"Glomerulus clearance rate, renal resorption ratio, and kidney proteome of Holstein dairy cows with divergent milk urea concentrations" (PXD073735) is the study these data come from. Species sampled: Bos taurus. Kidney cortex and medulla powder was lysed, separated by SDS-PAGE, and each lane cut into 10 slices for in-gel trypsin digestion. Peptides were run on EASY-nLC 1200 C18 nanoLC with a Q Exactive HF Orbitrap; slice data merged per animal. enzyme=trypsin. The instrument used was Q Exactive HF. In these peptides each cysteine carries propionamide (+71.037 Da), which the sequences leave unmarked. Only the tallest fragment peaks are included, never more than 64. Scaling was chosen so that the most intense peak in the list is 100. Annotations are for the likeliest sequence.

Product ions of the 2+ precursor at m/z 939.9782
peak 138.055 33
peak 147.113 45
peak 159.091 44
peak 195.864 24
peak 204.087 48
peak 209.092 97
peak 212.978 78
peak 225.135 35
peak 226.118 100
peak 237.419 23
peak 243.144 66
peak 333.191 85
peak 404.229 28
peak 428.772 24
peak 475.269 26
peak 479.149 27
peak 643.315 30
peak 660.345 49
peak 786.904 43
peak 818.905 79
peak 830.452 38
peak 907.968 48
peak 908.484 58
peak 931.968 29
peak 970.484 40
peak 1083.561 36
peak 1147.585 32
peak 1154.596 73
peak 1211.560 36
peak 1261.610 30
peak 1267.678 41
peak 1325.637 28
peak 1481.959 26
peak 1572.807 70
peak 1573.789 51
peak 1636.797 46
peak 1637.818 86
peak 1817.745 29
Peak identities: [(147.113, "y1+"), (159.091, "immonium W"), (225.135, "b2-H2O+"), (226.118, "b2-NH3+"), (243.144, "b2+"), (333.191, "y2+"), (404.229, "y3+"), (475.269, "y4+"), (643.315, "y6-NH3+"), (660.345, "y6+"), (818.905, "y15++"), (830.452, "y8+"), (1147.585, "y11-CH4SO+"), (1325.637, "y12+"), (1572.807, "y15-CH4SO+"), (1636.797, "y15+")]
Peptide call: NKPTLNSFM(ox)GLGQAAWK (prob. 0.99)
Modifications: oxidation on M9 | Calculated mass: 1877.9458 Da | Precursor mass error: -2.1 ppm | Share of listed intensity explained: 45% | Bond coverage: 8 of 16 | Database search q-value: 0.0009 | Taxon: Bos taurus | Neutral mass: 1877.942 Da | Cleavage: one end was not made by the enzyme